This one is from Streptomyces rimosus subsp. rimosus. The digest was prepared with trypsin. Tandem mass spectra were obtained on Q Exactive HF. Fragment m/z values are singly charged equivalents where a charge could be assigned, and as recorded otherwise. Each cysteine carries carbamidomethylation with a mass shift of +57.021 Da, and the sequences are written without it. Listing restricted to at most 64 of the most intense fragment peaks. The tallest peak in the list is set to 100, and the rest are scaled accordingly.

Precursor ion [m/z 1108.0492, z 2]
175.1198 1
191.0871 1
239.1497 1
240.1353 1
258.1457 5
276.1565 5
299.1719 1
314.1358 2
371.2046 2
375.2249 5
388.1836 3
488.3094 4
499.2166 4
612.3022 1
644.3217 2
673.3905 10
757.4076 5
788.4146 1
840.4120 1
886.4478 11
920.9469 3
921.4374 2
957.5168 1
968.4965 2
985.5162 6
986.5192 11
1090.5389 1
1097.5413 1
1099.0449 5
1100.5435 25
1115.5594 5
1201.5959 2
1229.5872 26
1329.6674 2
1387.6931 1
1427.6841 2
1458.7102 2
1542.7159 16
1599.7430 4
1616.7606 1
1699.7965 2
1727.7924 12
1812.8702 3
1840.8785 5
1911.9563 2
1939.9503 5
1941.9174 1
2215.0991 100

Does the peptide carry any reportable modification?
Modifications to report: none.

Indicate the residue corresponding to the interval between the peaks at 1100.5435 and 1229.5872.
Spacing 129.0437 -> glutamate (E), residue mass 129.0426.

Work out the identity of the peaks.
276.1565 is y(2); 375.2249 is y(3); 488.3094 is y(4); 673.3905 is y(6); 788.4146 is y(7); 986.5192 is y(9); 1115.5594 is y(10); 1329.6674 is y(12); 1458.7102 is y(13); 371.2046 is b(3); 644.3217 is b(5); 757.4076 is b(6); 886.4478 is b(7); 985.5162 is b(8); 1100.5435 is b(9); 1229.5872 is b(10); 1427.6841 is b(12); 1542.7159 is b(13); 1599.7430 is b(14); 1727.7924 is b(15); 1840.8785 is b(16); 920.9469 is b(16)(2+); 1939.9503 is b(17); 258.1457 is y(2)-H2O; 1097.5413 is y(10)-H2O; 1941.9174 is y(17)-H2O; 239.1497 is b(2)-NH3; 968.4965 is b(8)-NH3; 957.5168 is a(8); 1201.5959 is a(10); 1699.7965 is a(15); 1911.9563 is a(17); 1099.0449 is precursor-H2O(2+); 2215.0991 is precursor; 299.1719 is int. GQL; 314.1358 is int. PTD; 499.2166 is int. PTDGQ; 612.3022 is int. PTDGQL

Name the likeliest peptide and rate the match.
VRDCLLEVDEPTDGQLVEK - 0.99

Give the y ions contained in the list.
y2, y3, y4, y6, y7, y9, y10, y12 and y13.

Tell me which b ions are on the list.
b3, b5, b6, b7, b8, b9, b10, b12, b13, b14, b15, b16 and b17.

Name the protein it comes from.
Polyketide cyclase / dehydrase and lipid transport (SRIMR7_07185, A0ABY3YVW3), residues 65 to 83.